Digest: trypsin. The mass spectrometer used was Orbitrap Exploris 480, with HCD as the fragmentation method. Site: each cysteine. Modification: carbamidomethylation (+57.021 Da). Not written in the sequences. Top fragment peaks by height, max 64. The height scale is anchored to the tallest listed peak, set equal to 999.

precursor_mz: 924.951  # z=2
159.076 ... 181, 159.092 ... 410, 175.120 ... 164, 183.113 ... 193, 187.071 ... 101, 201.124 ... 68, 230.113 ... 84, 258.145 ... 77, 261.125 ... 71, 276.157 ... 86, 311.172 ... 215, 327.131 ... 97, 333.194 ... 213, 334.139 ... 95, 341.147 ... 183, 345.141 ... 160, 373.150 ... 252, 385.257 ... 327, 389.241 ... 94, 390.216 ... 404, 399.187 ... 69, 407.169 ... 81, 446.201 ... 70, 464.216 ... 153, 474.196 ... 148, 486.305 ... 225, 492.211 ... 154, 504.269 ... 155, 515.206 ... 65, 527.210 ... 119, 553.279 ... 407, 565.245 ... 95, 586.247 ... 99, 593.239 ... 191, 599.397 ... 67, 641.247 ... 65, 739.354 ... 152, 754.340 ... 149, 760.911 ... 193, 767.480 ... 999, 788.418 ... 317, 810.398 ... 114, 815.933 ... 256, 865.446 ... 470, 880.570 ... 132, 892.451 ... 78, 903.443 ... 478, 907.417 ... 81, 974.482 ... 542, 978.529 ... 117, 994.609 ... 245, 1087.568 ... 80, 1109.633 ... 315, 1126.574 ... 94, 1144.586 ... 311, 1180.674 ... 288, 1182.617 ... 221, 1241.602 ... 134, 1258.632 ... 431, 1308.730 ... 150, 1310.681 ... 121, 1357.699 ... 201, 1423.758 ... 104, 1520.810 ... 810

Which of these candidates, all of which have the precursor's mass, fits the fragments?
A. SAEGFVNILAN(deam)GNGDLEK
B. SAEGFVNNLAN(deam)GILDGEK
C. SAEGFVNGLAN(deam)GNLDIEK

C, which is SAEGFVNGLAN(deam)GNLDIEK. Tally of matched b and y ions: 9 for A, 7 for B and 13 for C.

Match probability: 0.99
Annotation:
- 159.076: b(2)
- 258.145: y(2)-18
- 276.157: y(2)
- 327.131: b(4)-18
- 334.139: internal-EGF
- 345.141: b(4)
- 389.241: y(3)
- 464.216: a(5)
- 474.196: b(5)-18
- 492.211: b(5)
- 504.269: y(4)
- 788.418: y(7)
- 903.443: y(8)
- 974.482: y(9)
- 1087.568: y(10)
- 1126.574: y(11)-18
- 1144.586: y(11)
- 1241.602: y(12)-17
- 1258.632: y(12)
- 1357.699: y(13)